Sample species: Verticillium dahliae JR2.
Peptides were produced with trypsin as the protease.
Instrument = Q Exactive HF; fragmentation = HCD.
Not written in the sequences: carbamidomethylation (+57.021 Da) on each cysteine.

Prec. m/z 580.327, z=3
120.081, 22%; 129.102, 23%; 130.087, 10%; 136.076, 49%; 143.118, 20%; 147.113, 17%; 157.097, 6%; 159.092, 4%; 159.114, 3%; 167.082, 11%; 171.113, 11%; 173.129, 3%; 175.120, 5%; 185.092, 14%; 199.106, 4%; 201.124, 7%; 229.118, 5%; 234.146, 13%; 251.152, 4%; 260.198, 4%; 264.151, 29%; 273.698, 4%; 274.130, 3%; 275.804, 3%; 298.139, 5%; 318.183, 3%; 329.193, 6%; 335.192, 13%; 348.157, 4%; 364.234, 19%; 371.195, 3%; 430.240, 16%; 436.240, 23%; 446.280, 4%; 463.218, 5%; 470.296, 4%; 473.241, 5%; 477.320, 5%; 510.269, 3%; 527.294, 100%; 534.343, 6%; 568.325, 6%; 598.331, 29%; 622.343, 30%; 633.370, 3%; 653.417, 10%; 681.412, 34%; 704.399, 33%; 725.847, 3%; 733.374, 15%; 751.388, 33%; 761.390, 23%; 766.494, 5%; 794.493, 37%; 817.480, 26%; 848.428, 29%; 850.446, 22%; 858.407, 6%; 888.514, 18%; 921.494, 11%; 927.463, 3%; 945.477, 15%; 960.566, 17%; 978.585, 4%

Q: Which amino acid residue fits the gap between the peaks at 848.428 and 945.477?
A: Delta = 97.049; match: proline (P) (residue mass 97.053).

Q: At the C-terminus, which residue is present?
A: R = arginine.

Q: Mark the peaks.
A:
527.294 → y5
136.076 → immonium Y
794.493 → b7
681.412 → b6
264.151 → y5++
848.428 → y8
598.331 → y6
761.390 → y7
120.081 → immonium F
143.118 → internal LG-CO
364.234 → b3
960.566 → b9-H2O
430.240 → y4
945.477 → y9
185.092 → internal PS
167.082 → internal PS-H2O
171.113 → internal LG
653.417 → a6
534.343 → b5
329.193 → y3
157.097 → internal PS-CO
175.120 → y1
766.494 → a7
477.320 → b4
473.241 → y9++
446.280 → b8++
978.585 → b9
251.152 → internal LH
348.157 → internal PSY
199.106 → internal PT
318.183 → internal LGF
927.463 → y9-H2O
510.269 → y5-NH3

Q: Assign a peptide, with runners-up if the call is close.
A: LLHLGFLPSYAPTGPR (99%)

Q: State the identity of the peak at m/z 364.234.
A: At m/z 364.234: b3, corresponding to the first 3 residues (LLH), charge 1+.

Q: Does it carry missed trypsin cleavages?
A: No.